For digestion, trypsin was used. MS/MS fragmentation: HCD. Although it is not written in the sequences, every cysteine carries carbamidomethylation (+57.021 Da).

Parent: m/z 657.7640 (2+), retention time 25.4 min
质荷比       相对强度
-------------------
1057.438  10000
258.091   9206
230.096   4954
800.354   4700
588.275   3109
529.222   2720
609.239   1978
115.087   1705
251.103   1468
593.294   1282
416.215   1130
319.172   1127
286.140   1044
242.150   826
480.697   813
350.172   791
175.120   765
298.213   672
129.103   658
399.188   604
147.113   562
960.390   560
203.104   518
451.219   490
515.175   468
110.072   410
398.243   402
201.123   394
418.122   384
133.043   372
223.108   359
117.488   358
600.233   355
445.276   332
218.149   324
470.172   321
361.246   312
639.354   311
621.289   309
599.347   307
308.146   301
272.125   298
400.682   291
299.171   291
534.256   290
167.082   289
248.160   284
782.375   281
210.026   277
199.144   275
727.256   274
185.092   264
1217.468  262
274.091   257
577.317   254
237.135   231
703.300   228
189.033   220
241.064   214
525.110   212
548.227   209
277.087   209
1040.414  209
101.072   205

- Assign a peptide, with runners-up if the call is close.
  PCPCPDGPDSGR, confident

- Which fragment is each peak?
  133.04: imm(C(cam)), 175.12: y1, 230.10: a2, 258.09: b2, 319.17: y3, 400.68: y8++, 418.12: int CPC, 470.17: int PCPD, 480.70: y9++, 515.18: b4, 529.22: y10++, 588.28: y6, 600.23: y11-H2O++, 609.24: y11++, 703.30: y7, 727.26: b6, 800.35: y8, 960.39: y9, 1040.41: y10-NH3, 1057.44: y10, 1217.47: y11

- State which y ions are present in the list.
  y1, y3, y6, y7, y8, y9, y10 and y11.

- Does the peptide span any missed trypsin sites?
  There are none.